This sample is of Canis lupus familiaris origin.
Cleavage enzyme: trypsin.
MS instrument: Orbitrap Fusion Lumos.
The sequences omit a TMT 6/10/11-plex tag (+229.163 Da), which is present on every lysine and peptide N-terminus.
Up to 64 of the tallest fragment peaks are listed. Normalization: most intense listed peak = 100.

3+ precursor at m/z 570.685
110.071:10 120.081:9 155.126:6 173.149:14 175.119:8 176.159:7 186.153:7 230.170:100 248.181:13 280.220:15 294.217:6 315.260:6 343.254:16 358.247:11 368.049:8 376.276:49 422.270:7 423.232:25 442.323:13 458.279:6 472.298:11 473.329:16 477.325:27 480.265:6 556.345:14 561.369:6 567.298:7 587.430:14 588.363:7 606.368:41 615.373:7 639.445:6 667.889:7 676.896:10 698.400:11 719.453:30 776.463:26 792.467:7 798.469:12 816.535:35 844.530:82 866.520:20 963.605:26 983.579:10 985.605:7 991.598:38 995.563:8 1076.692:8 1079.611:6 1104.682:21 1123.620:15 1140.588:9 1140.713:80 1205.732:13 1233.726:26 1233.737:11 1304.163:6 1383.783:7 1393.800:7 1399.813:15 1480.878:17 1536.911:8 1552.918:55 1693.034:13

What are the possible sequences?
- KQEFLETK, 99%

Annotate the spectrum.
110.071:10[none] 120.081:9[F immonium] 155.126:6[none] 173.149:14[none] 175.119:8[none] 176.159:7[none] 186.153:7[none] 230.170:100[whole tag] 248.181:13[none] 280.220:15[none] 294.217:6[b1++] 315.260:6[none] 343.254:16[none] 358.247:11[b2++] 368.049:8[none] 376.276:49[y1] 422.270:7[none] 423.232:25[none] 442.323:13[none] 458.279:6[none] 472.298:11[none] 473.329:16[none] 477.325:27[y2] 480.265:6[none] 556.345:14[none] 561.369:6[none] 567.298:7[none] 587.430:14[b1] 588.363:7[none] 606.368:41[y3] 615.373:7[none] 639.445:6[none] 667.889:7[b7++] 676.896:10[none] 698.400:11[none] 719.453:30[y4] 776.463:26[none] 792.467:7[none] 798.469:12[none] 816.535:35[a3] 844.530:82[b3] 866.520:20[y5] 963.605:26[a4] 983.579:10[none] 985.605:7[none] 991.598:38[b4] 995.563:8[y6] 1076.692:8[a5] 1079.611:6[none] 1104.682:21[b5] 1123.620:15[y7] 1140.588:9[none] 1140.713:80[none] 1205.732:13[a6] 1233.726:26[b6] 1233.737:11[none] 1304.163:6[none] 1383.783:7[none] 1393.800:7[none] 1399.813:15[none] 1480.878:17[none] 1536.911:8[none] 1552.918:55[none] 1693.034:13[none]

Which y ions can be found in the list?
y1, y2, y3, y4, y5, y6 and y7.

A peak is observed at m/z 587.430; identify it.
That peak, m/z 587.430, is b1: the first residue (K), charge 1+.